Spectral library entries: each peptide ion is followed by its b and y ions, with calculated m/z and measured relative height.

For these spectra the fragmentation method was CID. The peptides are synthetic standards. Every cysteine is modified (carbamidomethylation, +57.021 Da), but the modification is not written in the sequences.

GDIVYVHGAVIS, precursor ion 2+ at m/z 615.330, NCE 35
219.134;0.050 (y2)
286.140;0.020 (b3)
318.202;0.020 (y3)
385.208;0.020 (b4)
456.732;0.020 (b9++)
506.267;0.110 (b10++)
529.306;0.020 (y10++)
548.271;0.100 (b5)
562.809;1.000 (b11++)
583.320;0.040 (y6)
586.819;0.070 (y11++)
647.340;0.020 (b6)
682.388;0.020 (y7)
784.399;0.020 (b7)
845.452;0.070 (y8)
912.457;0.100 (b9)
944.520;0.030 (y9)
1011.526;0.390 (b10)
1124.610;0.020 (b11)

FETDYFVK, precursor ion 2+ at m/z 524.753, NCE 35
277.118;0.350 (b2)
378.166;0.030 (b3)
393.250;0.020 (y3)
493.193;0.030 (b4)
556.313;0.050 (y4)
671.340;0.070 (y5)
772.388;1.000 (y6)
901.430;0.050 (y7)
902.393;0.040 (b7)

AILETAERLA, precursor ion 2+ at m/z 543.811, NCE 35
185.128;0.050 (b2)
203.139;0.030 (y2)
298.213;0.050 (b3)
330.687;0.020 (y6++)
359.240;0.020 (y3)
395.209;0.020 (y7++)
427.255;0.080 (b4)
442.745;0.360 (b8++)
451.751;0.160 (y8++)
488.283;0.180 (y4)
499.287;1.000 (b9++)
508.293;0.420 (y9++)
528.303;0.080 (b5)
559.320;0.010 (y5)
599.340;0.050 (b6)
660.367;0.110 (y6)
728.383;0.020 (b7)
789.410;0.090 (y7)
884.484;0.530 (b8)
902.494;0.070 (y8)
997.568;0.030 (b9)

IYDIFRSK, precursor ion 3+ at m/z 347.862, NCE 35
277.155;0.060 (b2)
325.703;0.060 (y5++)
383.216;0.370 (y6++)
392.182;0.020 (b3)
464.748;1.000 (y7++)
537.314;0.020 (y4)

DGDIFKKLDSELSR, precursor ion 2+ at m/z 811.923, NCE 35
288.083;0.161 (b3)
375.235;0.179 (y3)
401.167;0.107 (b4)
410.214;0.036 (y7++)
459.258;0.054 (b8++)
474.261;0.054 (y8++)
504.278;0.107 (y4)
516.772;0.161 (b9++)
538.309;0.143 (y9++)
548.235;0.161 (b5)
560.288;0.071 (b10++)
591.310;0.821 (y5)
611.843;0.250 (y10++)
668.385;0.768 (y11++)
676.330;0.393 (b6)
681.351;0.964 (b12++)
706.337;0.393 (y6)
724.867;0.161 (b13++)
725.899;0.161 (y12++)
754.409;1.000 (y13++)
804.425;0.179 (b7)
819.421;0.375 (y7)
917.509;0.179 (b8)
947.516;0.679 (y8)
1032.536;0.447 (b9)
1075.611;0.339 (y9)
1119.568;0.143 (b10)
1222.679;0.179 (y10)
1248.611;0.071 (b11)
1335.763;0.054 (y11)
1361.695;0.036 (b12)
1448.727;0.125 (b13)
1450.790;0.036 (y12)

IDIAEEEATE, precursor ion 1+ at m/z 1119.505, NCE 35
413.239;0.028 (b4)
542.282;0.097 (b5)
578.230;0.042 (y5)
671.325;0.194 (b6)
707.273;0.056 (y6)
778.310;0.028 (y7)
800.367;0.431 (b7)
871.404;1.000 (b8)
891.394;0.056 (y8)
972.452;0.958 (b9)

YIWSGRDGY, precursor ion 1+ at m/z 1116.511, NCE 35
463.234;0.050 (b3)
510.231;0.030 (y4)
550.266;0.080 (b4)
567.252;0.060 (y5)
607.287;0.030 (b5)
654.284;0.100 (y6)
763.389;0.390 (b6)
840.363;0.130 (y7)
878.416;0.900 (b7)
935.437;0.250 (b8)
953.448;1.000 (y8)

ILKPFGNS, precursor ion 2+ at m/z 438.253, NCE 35
220.093;0.010 (y2)
227.175;0.320 (b2)
325.169;0.030 (y6++)
355.270;0.050 (b3)
381.711;0.010 (y7++)
385.732;0.120 (b7++)
424.183;0.020 (y4)
521.235;0.230 (y5)
599.392;0.030 (b5)
649.330;1.000 (y6)
656.413;0.020 (b6)
762.414;0.110 (y7)
770.456;0.030 (b7)